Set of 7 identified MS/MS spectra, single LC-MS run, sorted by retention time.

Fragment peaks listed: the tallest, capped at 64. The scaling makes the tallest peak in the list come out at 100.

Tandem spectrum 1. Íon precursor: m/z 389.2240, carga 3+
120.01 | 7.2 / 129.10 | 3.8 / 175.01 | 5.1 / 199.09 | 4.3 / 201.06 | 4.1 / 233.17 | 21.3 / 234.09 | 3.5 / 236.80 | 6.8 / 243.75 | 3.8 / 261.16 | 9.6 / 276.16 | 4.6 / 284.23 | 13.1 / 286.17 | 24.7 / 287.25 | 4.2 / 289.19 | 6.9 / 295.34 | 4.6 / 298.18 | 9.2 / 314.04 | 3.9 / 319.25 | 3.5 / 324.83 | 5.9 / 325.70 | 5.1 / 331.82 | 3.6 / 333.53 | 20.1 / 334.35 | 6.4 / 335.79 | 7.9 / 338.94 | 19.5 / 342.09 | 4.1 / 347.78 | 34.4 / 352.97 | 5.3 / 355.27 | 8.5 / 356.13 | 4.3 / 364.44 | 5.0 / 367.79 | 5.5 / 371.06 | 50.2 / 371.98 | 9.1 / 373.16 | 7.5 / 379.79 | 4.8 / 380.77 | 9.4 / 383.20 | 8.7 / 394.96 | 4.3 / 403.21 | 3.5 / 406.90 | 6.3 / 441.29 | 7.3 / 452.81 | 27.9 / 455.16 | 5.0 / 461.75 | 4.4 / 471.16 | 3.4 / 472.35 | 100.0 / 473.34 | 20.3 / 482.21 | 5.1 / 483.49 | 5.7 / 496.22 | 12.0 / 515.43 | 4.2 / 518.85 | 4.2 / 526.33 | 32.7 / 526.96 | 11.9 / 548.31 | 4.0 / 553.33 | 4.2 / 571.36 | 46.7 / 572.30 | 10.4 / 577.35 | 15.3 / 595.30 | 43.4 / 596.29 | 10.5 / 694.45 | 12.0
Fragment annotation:
472.35 y_4
571.36 y_5
595.30 b_6
347.78 b_7++
452.81 b_9-H2O++
286.17 y_5++
473.34 y_4 isotope
338.94 b_7-H2O++
577.35 b_6-H2O
496.22 b_5
694.45 b_7
596.29 b_6 isotope
572.30 y_5 isotope
298.18 b_6++
383.20 precursor-H2O+++
355.27 y_3-H2O
461.75 b_9++
129.10 y_1-H2O
Best match: GSHITVVVEPK
Confidence in the match: very strong
Theoretical neutral mass: 1164.6503 Da | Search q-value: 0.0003 | Taxon: Cutibacterium granulosum | Measured neutral mass: 1164.650 Da

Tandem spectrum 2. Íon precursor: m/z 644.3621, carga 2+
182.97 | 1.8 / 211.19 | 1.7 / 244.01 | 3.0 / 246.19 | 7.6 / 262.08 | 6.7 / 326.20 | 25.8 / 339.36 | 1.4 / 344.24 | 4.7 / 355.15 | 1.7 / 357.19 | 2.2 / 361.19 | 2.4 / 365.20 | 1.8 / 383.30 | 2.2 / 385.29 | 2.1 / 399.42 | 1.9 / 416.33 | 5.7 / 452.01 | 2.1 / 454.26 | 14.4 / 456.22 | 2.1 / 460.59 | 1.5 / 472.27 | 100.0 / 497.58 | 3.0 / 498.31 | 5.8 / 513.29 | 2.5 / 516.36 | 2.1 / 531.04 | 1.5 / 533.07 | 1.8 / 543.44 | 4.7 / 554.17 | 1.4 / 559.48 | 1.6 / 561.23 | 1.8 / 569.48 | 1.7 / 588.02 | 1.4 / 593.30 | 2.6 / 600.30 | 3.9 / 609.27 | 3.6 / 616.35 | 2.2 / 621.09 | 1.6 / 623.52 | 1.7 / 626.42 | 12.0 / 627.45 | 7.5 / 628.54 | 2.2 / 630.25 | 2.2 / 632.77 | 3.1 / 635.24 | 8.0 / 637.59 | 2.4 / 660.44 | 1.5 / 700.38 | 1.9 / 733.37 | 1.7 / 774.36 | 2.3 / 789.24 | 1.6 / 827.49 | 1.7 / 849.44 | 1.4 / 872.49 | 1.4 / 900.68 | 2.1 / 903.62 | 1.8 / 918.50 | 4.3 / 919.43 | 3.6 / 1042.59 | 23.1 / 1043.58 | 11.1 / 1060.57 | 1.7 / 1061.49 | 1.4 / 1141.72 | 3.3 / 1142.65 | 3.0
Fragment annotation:
472.27 y_8-H2O++
1042.59 b_9
1043.58 b_9 isotope
635.24 precursor-H2O++
246.19 y_2
344.24 y_3-NH3
1141.72 b_10
1142.65 b_10 isotope
361.19 y_3
Best match: RLGELMNLDVK
Confidence in the match: strong
Theoretical neutral mass: 1286.7017 Da | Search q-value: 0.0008 | Taxon: Cutibacterium granulosum | Measured neutral mass: 1286.710 Da

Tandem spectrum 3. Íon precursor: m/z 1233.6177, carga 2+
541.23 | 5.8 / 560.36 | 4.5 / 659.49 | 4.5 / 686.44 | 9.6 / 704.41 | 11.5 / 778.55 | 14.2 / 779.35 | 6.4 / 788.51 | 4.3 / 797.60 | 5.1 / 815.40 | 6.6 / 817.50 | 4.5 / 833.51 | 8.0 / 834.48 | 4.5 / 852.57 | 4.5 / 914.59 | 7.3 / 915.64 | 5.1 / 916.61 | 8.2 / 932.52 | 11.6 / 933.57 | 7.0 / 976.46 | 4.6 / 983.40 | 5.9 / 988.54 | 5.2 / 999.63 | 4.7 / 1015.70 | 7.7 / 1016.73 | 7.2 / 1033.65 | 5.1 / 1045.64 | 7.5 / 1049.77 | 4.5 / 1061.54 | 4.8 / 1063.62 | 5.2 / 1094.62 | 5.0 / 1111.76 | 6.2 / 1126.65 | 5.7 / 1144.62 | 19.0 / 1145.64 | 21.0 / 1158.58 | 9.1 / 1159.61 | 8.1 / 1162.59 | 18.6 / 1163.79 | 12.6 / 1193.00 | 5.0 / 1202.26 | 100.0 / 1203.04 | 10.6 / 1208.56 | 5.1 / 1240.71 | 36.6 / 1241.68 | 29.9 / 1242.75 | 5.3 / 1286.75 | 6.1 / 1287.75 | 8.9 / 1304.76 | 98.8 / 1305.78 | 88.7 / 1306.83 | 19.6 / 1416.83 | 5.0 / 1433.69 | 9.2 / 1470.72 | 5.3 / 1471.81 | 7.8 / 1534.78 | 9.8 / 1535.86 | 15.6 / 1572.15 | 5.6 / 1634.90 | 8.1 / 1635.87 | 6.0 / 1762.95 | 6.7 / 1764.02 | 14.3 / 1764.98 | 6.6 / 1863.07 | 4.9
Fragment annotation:
1304.76 y_12
1305.78 y_12 isotope
1145.64 b_11-NH3
1144.62 b_11-H2O
1162.59 b_11
778.55 y_6
932.52 b_9
704.41 b_7
1534.78 y_14
686.44 b_7-H2O
1433.69 y_13
833.51 b_8
1015.70 b_10-H2O
914.59 b_9-H2O
933.57 b_9 isotope
1762.95 y_16
815.40 b_8-H2O
1286.75 y_12-H2O
1033.65 b_10
915.64 b_9-H2O isotope
834.48 b_8 isotope
817.50 y_15++
Best match: YTGGILVEVTEPPAGGM(ox)PYKQDK
Confidence in the match: strong
Theoretical neutral mass: 2465.2148 Da | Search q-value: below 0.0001 | Taxon: Cutibacterium granulosum | Measured neutral mass: 2465.221 Da

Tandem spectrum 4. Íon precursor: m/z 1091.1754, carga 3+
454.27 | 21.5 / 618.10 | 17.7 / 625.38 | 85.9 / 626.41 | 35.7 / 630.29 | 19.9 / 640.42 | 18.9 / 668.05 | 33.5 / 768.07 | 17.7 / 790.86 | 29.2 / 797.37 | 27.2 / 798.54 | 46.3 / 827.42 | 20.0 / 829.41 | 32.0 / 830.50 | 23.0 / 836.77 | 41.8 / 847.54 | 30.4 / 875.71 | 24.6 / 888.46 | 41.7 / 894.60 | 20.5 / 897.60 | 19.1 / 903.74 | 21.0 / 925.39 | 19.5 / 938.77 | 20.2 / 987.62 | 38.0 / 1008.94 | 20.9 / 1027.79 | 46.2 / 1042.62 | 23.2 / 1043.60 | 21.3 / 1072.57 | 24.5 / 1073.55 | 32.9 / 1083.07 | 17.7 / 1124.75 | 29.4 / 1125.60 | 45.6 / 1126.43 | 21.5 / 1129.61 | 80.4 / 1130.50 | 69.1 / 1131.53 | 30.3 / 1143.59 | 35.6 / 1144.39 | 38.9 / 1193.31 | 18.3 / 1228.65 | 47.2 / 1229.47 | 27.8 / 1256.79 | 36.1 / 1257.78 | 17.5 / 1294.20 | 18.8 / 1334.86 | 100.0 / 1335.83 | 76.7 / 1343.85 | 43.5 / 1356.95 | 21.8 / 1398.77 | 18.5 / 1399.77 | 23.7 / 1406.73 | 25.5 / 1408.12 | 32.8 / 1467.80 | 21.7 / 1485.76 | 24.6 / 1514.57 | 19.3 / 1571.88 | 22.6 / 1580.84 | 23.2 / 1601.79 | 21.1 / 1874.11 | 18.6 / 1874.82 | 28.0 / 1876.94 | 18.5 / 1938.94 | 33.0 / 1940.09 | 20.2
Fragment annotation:
625.38 y_6
1129.61 y_11
1130.50 y_11 isotope
1228.65 y_12
1125.60 b_11-H2O
1343.85 b_28-H2O++ or b_13
836.77 y_17++
1256.79 b_12
626.41 y_6 isotope
1143.59 b_11
829.41 b_8
1229.47 y_12 isotope
797.37 y_8
1485.76 b_15
1072.57 y_10
1467.80 b_15-H2O or y_30-H2O++
1126.43 b_11-H2O isotope
1008.94 y_21++
827.42 y_17-H2O++
925.39 y_9
1398.77 y_14
1257.78 b_12 isotope
Best match: SMTTGDHVSINLSAADTGDGLVGFQGDGAHGQR
Confidence in the match: strong
Theoretical neutral mass: 3270.4960 Da | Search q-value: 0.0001 | Measured neutral mass: 3270.504 Da

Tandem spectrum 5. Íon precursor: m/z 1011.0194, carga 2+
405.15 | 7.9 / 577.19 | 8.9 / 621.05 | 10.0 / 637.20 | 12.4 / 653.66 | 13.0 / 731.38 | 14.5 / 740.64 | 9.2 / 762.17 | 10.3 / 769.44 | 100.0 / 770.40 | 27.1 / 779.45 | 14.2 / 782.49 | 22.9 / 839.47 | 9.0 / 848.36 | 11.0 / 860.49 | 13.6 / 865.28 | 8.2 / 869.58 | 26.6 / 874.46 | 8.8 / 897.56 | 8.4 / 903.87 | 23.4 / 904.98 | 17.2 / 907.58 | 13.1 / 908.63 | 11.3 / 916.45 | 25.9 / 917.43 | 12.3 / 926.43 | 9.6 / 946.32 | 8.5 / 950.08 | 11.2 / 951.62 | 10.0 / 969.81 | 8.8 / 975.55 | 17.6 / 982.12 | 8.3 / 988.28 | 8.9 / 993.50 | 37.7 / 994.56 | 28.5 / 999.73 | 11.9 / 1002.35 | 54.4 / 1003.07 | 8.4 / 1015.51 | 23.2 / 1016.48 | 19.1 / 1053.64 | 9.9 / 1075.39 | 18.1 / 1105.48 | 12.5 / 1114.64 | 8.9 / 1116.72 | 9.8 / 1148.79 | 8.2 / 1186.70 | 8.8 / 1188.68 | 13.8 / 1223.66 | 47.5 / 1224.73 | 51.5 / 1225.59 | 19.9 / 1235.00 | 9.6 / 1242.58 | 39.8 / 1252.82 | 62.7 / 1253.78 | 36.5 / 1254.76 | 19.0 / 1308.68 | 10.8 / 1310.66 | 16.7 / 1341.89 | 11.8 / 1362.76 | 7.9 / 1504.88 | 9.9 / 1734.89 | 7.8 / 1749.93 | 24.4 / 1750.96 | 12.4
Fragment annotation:
769.44 y_8
1252.82 b_12
1002.35 precursor-H2O++
1242.58 y_13
1253.78 b_12 isotope
770.40 y_8 isotope
916.45 y_9
1749.93 b_18
1015.51 y_10
1016.48 y_10 isotope
779.45 b_7
907.58 b_9
1750.96 b_18 isotope
917.43 y_9 isotope
1504.88 y_15
1114.64 y_11
Best match: VFQAAYVGAVVM(ox)PGGASQPR
Confidence in the match: strong
Theoretical neutral mass: 2020.0200 Da | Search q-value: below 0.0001 | Taxon: Cutibacterium granulosum | Measured neutral mass: 2020.024 Da

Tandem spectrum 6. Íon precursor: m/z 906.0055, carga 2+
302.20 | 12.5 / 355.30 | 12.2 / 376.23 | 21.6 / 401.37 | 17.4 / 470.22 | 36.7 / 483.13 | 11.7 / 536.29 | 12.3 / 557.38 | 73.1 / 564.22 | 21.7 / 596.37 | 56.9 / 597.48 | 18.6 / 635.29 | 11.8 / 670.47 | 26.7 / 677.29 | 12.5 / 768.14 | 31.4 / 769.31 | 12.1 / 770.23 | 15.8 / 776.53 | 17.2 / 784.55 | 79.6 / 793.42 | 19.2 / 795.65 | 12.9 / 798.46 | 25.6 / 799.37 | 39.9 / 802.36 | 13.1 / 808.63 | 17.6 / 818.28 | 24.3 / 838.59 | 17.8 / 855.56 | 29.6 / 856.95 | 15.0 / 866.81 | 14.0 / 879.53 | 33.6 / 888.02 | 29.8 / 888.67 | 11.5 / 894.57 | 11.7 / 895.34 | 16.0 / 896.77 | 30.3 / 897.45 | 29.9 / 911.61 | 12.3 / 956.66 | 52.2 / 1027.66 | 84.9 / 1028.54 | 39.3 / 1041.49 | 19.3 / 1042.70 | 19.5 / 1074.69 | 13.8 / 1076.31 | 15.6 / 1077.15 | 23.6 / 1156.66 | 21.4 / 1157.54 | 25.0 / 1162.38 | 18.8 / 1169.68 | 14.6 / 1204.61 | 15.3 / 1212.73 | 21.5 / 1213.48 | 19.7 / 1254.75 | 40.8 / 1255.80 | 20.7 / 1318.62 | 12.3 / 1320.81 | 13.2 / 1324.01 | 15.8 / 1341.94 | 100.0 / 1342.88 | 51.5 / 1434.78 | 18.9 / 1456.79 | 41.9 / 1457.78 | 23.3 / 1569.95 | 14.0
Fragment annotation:
1341.94 y_13
1027.66 y_10
784.55 y_7 or b_7
557.38 y_5
956.66 y_9
1342.88 y_13 isotope
1456.79 y_14
1254.75 b_12
1028.54 y_10 isotope
896.77 precursor-H2O++
855.56 b_8
670.47 y_6
1457.78 y_14 isotope
1212.73 y_12
1255.80 b_12 isotope
838.59 b_8-NH3
401.37 y_3
1569.95 y_15
355.30 b_3
894.57 b_9-H2O
Best match: KILDEGQAGDNIGVLLR
Confidence in the match: very strong
Theoretical neutral mass: 1809.9949 Da | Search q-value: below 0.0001 | Taxon: Cutibacterium granulosum | Measured neutral mass: 1809.996 Da

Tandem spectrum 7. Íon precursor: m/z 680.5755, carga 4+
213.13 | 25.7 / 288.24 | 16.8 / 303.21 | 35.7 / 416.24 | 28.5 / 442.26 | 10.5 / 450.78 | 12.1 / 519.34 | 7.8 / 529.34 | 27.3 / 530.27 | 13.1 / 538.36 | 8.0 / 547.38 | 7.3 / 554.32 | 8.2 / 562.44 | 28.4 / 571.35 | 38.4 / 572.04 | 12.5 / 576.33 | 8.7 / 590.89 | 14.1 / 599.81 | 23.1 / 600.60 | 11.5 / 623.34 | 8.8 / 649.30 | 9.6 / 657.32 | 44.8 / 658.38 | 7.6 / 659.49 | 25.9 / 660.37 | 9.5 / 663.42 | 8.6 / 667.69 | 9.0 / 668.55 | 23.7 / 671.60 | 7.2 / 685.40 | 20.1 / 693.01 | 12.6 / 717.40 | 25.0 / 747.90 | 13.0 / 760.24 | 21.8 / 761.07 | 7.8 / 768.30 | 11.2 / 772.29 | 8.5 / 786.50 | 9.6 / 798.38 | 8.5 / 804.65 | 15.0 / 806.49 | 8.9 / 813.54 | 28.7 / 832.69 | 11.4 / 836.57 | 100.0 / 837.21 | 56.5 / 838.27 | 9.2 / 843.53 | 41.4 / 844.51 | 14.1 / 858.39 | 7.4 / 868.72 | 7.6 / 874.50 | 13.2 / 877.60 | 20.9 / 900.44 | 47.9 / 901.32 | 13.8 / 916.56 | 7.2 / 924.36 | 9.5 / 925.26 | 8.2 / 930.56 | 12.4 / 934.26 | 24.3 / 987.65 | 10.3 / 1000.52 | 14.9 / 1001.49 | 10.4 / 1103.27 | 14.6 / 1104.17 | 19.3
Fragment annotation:
836.57 y_22+++
837.21 b_15++
571.35 b_5
303.21 y_2
213.13 b_2
760.24 y_20+++
1000.52 b_9-NH3
768.30 b_21+++
442.26 b_4
649.30 y_17+++
576.33 y_5
554.32 b_5-NH3
916.56 y_16++
Best match: VLNDEFGIEHGIM(ox)TTVHAYTGDQR
Confidence in the match: very strong
Theoretical neutral mass: 2718.2708 Da | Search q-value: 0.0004 | Taxon: Cutibacterium granulosum | Measured neutral mass: 2718.273 Da

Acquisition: The sample comes from Cutibacterium granulosum DSM 20700. The proteins underwent trypsin digestion. MS instrument: Orbitrap Fusion Lumos | fragmentation: CID. Fragment tolerance: 0.5 m/z.